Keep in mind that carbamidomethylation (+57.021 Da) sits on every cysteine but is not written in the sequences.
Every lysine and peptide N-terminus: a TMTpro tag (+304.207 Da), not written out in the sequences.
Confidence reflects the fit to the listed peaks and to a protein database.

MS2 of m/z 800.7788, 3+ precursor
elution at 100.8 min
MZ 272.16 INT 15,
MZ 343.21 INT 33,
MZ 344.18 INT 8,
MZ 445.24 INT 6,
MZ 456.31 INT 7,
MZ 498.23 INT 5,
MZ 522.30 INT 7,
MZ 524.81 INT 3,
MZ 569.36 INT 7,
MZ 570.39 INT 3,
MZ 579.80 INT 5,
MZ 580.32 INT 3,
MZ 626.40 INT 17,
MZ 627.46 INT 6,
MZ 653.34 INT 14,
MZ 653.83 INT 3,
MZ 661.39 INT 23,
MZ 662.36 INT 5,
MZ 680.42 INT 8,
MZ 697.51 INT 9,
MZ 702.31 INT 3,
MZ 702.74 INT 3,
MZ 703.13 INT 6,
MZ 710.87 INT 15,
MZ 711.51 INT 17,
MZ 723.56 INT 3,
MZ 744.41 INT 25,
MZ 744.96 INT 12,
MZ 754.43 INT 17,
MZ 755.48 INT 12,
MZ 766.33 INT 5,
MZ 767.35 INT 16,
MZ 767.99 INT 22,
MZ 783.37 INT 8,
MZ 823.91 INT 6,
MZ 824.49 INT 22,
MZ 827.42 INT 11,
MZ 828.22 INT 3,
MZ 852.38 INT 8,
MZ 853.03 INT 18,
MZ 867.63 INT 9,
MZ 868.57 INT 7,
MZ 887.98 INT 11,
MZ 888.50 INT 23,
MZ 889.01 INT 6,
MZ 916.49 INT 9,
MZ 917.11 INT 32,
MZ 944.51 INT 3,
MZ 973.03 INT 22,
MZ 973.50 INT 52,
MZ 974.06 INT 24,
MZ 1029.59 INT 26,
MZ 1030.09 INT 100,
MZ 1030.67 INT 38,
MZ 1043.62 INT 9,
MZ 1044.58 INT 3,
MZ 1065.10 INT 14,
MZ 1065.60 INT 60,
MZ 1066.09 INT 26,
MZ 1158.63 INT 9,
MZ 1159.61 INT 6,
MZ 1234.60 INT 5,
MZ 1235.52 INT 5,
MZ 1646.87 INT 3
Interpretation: LGQTSQEADWLIGAGLLAPR - 90%
Modifications: only the fixed ones
Molecular formula: C101[13C]7H175N27[15N]2O32
Theoretical neutral mass: 2399.3133 Da
Error: +0.5 ppm
Protein match: Neutral metalloproteinase (KY5_2644, A0A291Q7R8)
Organism: Streptomyces formicae
Residues the ladder does not order: L1-D9, P19-R20
Marked peaks: 973.50 is b16 2+, 1030.67 is b7-H2O, 343.21 is y3, 1029.59 is b17 2+, 754.43 is y8, 626.40 is y6, 767.35 is b11 2+, 272.16 is y2, 710.87 is b10 2+, 1065.10 is b18 2+, 887.98 is b14 2+, 867.63 is y9, 916.49 is b15 2+, 697.51 is y7, 680.42 is y7-NH3, 852.38 is b13 2+, 456.31 is y4, 569.36 is y5, 868.57 is y9 M+1, 627.46 is y6 M+1, 823.91 is b12 2+, 1234.60 is b9, 1235.52 is b9 M+1, 570.39 is y5 M+1, 1646.87 is b12

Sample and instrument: Source species: Streptomyces formicae. Protease for the digest: trypsin. Fragment spectra were generated by CID and measured on Orbitrap Eclipse. Low-resolution MS/MS; allow 0.5 m/z on fragment masses.